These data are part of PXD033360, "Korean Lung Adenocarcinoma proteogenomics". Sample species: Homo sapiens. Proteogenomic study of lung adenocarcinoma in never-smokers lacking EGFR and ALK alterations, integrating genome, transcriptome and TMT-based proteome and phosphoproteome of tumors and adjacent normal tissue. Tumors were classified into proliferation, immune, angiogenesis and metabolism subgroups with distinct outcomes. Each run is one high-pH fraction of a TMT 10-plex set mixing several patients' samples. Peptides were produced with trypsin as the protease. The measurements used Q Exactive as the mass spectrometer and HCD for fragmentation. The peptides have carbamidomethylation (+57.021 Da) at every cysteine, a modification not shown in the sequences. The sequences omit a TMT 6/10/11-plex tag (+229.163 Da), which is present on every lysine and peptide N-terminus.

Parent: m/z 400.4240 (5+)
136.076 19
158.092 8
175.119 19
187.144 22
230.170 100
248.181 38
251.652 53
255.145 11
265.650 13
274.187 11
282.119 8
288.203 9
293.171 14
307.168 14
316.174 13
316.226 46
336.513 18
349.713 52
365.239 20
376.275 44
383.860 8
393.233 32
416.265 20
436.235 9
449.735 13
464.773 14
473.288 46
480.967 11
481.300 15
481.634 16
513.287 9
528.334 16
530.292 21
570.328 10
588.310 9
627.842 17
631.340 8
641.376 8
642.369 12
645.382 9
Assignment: YHTIN(deam)GHNAEVRK
Confidence: 98%
Modified residues: deamidation on N5
Molecular formula: C82[13C]8H142N24[15N]2O25
Intensity explained: 54%
Fragment annotation:
376.275,y1
316.226,y3^2+
416.265,y5^2+
473.288,y6^2+
570.328,y8^2+
627.842,y9^2+
393.233,b1
530.292,b2
265.650,b2^2+
631.340,b3
316.174,b3^2+
464.773,y6-17^2+
307.168,b3-18^2+
449.735,b6-18^2+
365.239,a1
136.076,immonium Y
230.170,whole tag